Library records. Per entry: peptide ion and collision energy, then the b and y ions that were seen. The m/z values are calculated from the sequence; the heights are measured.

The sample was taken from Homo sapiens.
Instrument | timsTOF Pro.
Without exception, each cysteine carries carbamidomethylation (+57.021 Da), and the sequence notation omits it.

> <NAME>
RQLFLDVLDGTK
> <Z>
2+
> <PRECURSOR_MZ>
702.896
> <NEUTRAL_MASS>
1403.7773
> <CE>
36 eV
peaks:
248.1605(45) = y2
305.1819(54) = y3
398.2510(39) = b3
420.2089(37) = y4
533.2930(22) = y5
545.3195(11) = b4
632.3614(12) = y6
658.4035(28) = b5
747.3883(25) = y7
773.4305(100) = b6
860.4724(38) = y8
872.4988(5) = b7
985.5829(17) = b8
1007.5408(60) = y9
1100.6099(58) = b9
1157.6313(30) = b10
1248.6835(32) = y11
1258.6790(20) = b11

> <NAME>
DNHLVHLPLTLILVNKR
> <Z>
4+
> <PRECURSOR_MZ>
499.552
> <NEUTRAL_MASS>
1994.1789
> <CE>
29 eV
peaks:
303.2139(41) = y2
358.6774(100) = b6^2
367.1360(89) = b3
371.7503(51) = y6^2
415.2194(18) = b7^2
417.2568(40) = y3
480.2201(76) = b4
516.3253(37) = y4
520.2878(42) = b9^2
535.3582(36) = y9^2
570.8116(51) = b10^2
579.2885(86) = b5
583.8846(40) = y10^2
629.4093(100) = y5
683.8957(64) = b12^2
716.3475(43) = b6
742.4934(53) = y6
829.4315(39) = b7
855.5775(34) = y7
940.5833(27) = y16^2
956.6251(48) = y8
1069.7092(9) = y9
1140.6160(38) = b10
1253.7001(7) = b11

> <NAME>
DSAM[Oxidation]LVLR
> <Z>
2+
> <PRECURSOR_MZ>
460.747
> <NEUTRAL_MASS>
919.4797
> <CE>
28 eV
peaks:
274.1034(35) = b3
288.2030(37) = y2
387.2714(12) = y3
421.1388(22) = b4
500.3555(100) = y4
534.2228(16) = b5
647.3909(20) = y5
718.4280(47) = y6
805.4600(4) = y7

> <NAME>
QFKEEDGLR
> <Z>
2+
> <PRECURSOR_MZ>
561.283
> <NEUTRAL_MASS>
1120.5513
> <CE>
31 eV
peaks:
276.1343(20) = b2
288.2030(20) = y2
345.2245(67) = y3
460.2514(24) = y4
589.2940(43) = y5
662.3144(23) = b5
718.3366(100) = y6
846.4316(84) = y7
993.5000(8) = y8

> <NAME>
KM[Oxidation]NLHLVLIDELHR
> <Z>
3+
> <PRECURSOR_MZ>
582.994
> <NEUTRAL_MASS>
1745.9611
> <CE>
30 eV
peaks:
312.1779(27) = y2
320.6654(95) = b5^2
377.2074(79) = b6^2
390.1806(18) = b3
425.2619(24) = y3
426.7416(76) = b7^2
448.2534(60) = y7^2
483.2837(37) = b8^2
503.2646(27) = b4
539.8257(38) = b9^2
554.3045(37) = y4
597.3392(37) = b10^2
622.8591(30) = y10^2
640.3235(100) = b5
669.3315(60) = y5
736.4226(34) = y12^2
753.4076(24) = b6
782.4155(50) = y6
809.9403(19) = y13^2
852.4760(21) = b7
895.4996(46) = y7
965.5601(26) = b8
994.5680(16) = y8
1107.6521(14) = y9
1193.6711(5) = b10

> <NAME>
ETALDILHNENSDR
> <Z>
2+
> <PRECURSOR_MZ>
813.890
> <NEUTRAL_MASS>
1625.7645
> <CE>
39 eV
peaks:
491.2209(33) = y4
530.2457(57) = b5
643.3297(35) = b6
734.3064(100) = y6
871.3653(34) = y7
893.4727(42) = b8
984.4493(24) = y8
1097.5334(11) = y9
1212.5603(32) = y10

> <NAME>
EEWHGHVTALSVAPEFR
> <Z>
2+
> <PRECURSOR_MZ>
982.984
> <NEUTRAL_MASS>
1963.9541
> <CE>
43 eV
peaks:
322.1874(35) = y2
548.2827(100) = y4
582.2307(84) = b4
619.3198(51) = y5
639.2521(42) = b5
776.3110(28) = b6
805.4203(22) = y7
875.3795(41) = b7
918.5043(28) = y8
989.5414(39) = y9
1047.4642(25) = b9
1090.5891(75) = y10
1160.5483(52) = b10
1189.6576(60) = y11
1326.7164(22) = y12
1346.6488(44) = b12
1383.7379(32) = y13